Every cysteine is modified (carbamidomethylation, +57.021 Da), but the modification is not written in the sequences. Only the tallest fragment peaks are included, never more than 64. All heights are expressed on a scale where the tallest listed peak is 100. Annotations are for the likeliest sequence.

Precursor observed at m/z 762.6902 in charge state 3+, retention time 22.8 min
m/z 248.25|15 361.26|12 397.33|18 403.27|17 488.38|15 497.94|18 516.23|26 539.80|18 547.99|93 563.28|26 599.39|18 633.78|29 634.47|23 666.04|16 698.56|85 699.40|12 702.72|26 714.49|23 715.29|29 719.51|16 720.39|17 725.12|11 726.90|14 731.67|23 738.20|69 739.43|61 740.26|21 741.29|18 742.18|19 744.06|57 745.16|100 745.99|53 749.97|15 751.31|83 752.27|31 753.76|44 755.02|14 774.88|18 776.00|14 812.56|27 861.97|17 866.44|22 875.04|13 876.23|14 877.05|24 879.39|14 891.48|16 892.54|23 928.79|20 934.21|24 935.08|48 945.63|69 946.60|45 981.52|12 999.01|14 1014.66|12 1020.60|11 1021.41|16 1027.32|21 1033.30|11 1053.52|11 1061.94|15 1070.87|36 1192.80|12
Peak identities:
| m/z | ion |
|---|---|
| 397.33 | y3 |
| 738.20 | y6 |
| 866.44 | y7 |
| 547.99 | y9²⁺ |
| 633.78 | y11²⁺ |
| 698.56 | y12²⁺ |
| 812.56 | y14²⁺ |
| 934.21 | y16²⁺ |
| 744.06 | y19³⁺ |
| 891.48 | b8 |
| 1020.60 | b9 |
| 774.88 | b14²⁺ |
| 945.63 | b17²⁺ |
| 1027.32 | b18²⁺ |
| 1070.87 | b19²⁺ |
| 720.39 | y6-H2O |
| 403.27 | b4-NH3 |
Possible sequences: {"GSFKDKLDEGDNNKPEDYSK": 0.99}
Modifications: none
Calculated monoisotopic mass: 2285.0448 Da
Precursor mass error: +1.7 ppm
Stretches of unproven order: S2-K4, D5-K6, L7-D8, G10-D11, P15-D17

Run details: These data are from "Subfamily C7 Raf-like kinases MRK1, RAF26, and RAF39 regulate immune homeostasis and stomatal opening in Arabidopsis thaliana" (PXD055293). The sample was prepared from Arabidopsis thaliana. The digest was prepared with trypsin. Instrument used: Orbitrap Fusion. Fragments were measured at unit resolution, so match them within 0.5 m/z.